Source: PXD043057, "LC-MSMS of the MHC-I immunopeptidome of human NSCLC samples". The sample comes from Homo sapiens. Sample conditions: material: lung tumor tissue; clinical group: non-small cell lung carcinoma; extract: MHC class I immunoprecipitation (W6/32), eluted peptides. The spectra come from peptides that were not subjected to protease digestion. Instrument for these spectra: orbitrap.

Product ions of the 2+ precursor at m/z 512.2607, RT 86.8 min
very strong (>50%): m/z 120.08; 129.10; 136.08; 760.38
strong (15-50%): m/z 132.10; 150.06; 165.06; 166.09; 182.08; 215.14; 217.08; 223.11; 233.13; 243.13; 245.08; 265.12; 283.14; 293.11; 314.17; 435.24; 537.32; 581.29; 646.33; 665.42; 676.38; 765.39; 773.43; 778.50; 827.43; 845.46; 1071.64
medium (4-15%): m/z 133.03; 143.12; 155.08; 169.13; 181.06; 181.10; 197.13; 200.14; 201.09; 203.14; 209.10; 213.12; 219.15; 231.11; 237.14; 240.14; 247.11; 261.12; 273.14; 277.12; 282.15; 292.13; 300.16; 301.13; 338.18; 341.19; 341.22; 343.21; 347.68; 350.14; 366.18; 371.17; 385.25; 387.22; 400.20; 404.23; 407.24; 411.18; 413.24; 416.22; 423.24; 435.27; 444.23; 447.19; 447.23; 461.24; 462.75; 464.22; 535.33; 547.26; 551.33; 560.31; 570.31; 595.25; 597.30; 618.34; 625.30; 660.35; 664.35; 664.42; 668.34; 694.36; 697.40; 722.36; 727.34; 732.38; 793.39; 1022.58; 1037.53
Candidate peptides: {"IEAVFPGQY": 0.99}
Molecular formula: C49H70N10O14
Calculated mass: 1022.5073 Da
Intensity explained: 29%
Backbone bonds with an ion: 5 of 8
Protein match: Phospholipid-transporting ATPase ABCA1 (ABCA1, O95477)
Taxon: Homo sapiens
Residues whose order the peaks leave open: I1-E2, P6-Q8
Assignments:
- 120.08: Imm-F
- 136.08: Imm-Y
- 182.08: y1
- 215.14: a2
- 243.13: b2
- 282.15: int. EAV-H2O
- 283.14: int. PGQ
- 292.13: y2-H2O
- 293.11: y2-NH3
- 300.16: int. EAV
- 314.17: b3
- 350.14: y3-NH3
- 385.25: a4
- 413.24: b4
- 447.19: y4-NH3
- 447.23: int. EAVF
- 464.22: y4
- 560.31: b5